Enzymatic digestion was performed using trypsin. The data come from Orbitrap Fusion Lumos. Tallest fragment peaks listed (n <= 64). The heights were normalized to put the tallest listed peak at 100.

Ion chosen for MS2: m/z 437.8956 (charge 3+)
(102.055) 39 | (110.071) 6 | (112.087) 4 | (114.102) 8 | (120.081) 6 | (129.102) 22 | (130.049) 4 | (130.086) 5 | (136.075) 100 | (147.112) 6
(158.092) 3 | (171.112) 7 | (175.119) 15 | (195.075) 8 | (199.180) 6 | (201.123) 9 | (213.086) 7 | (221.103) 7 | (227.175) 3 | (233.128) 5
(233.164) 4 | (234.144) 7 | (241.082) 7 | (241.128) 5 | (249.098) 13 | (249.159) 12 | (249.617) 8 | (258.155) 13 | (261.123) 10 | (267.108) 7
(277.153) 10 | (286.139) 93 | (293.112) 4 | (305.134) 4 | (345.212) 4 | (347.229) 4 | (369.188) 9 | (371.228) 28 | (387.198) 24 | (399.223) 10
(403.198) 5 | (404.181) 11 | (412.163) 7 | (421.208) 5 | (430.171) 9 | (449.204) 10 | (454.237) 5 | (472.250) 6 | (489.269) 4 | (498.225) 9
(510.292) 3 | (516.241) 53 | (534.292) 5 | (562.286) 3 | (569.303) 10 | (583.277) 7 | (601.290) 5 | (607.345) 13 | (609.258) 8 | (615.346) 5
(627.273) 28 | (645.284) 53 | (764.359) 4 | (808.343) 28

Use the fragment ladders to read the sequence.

Precursor neutral mass is 1310.665 Da (m/z 437.8956, charge state 3+).

y series, C-terminal end first, starting from the mass of water plus a proton (19.018):
y1 147.112: +128.094 = K
y2 234.144: +87.032 = S
y3 347.229: +113.085 = L/I
y4 510.292: +163.063 = Y
y5 607.345: +97.053 = P
The last y ion falls 704.33 short of MH+, which corresponds to a gap, left open

The b ions, taken from the N-terminus, build up from a proton (1.007):
b2 267.108: +266.101 = a gap that could be E + H
b3 430.171: +163.063 = Y

b 430.171 plus y 607.345 differs from the neutral mass plus two protons by 275.16 = a gap that could be F + K

So far the sequence reads {266.101}Y{275.16}PYLSK, with masses in place of the unread parts. I and L are not distinguished.

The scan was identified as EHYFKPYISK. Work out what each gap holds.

Gap 266.101 -> EH (266.102)
Gap 275.16 -> FK (275.163)
Total: 1310.666 Da calculated, 1310.665 Da from the precursor.

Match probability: 99%
Fragment annotation:
imm. Y 136.075
a1 102.055
y1-H2O 129.102
y5 607.345
b2-H2O 249.098
b3 430.171
b2 267.108
b3-H2O 412.163
y2 234.144
imm. F 120.081
imm. H 110.071
y1 147.112
y1-NH3 130.086
y3 347.229
y4 510.292